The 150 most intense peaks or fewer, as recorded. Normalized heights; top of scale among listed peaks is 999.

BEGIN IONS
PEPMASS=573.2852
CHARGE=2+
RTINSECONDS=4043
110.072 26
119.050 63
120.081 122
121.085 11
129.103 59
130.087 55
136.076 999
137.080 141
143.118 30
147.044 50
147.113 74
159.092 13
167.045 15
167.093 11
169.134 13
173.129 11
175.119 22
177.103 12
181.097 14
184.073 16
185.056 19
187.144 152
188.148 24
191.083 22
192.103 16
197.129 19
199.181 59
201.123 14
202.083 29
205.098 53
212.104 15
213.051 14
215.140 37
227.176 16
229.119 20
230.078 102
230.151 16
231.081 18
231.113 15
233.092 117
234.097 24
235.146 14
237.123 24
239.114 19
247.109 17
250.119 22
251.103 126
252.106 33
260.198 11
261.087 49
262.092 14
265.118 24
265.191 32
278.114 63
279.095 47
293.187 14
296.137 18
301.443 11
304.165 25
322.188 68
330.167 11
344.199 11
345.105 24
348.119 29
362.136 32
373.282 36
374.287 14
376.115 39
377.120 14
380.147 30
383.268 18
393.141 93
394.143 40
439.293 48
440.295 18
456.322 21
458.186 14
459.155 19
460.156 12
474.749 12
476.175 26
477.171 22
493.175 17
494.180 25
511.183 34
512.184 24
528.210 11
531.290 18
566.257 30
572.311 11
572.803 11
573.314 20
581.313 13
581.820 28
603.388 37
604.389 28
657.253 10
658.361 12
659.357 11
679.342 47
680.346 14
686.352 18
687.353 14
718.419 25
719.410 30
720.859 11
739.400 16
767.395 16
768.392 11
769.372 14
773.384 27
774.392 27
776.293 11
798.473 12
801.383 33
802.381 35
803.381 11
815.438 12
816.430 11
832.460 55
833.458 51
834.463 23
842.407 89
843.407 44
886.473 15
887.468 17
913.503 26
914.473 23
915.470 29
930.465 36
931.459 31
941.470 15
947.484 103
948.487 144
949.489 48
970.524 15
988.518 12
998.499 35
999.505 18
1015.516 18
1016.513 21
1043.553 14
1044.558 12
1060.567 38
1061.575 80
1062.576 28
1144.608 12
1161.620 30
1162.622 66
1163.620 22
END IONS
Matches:
  FGVYIEDFR - 0.99
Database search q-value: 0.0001
Measured neutral mass: 1144.556 Da
Residues the ladder does not order: E6-D7
What each peak is: 175.119 = y1, 322.188 = y2, 566.257 = y4, 679.342 = y5, 842.407 = y6, 941.470 = y7, 998.499 = y8, 205.098 = b2, 304.165 = b3, 177.103 = a2, 120.081 = immonium F, 136.076 = immonium Y, 121.085 = immonium F isotope, 137.080 = immonium Y isotope, 680.346 = y5 isotope, 843.407 = y6 isotope, 999.505 = y8 isotope

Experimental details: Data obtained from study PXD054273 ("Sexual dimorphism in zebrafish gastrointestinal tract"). Derived from Danio rerio. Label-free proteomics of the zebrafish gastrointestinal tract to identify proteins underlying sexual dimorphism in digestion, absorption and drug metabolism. Recorded for this sample: material: gastrointestinal tract. The peptides result from digestion with trypsin. For these measurements the instrument was Q Exactive HF and fragmentation was done by HCD.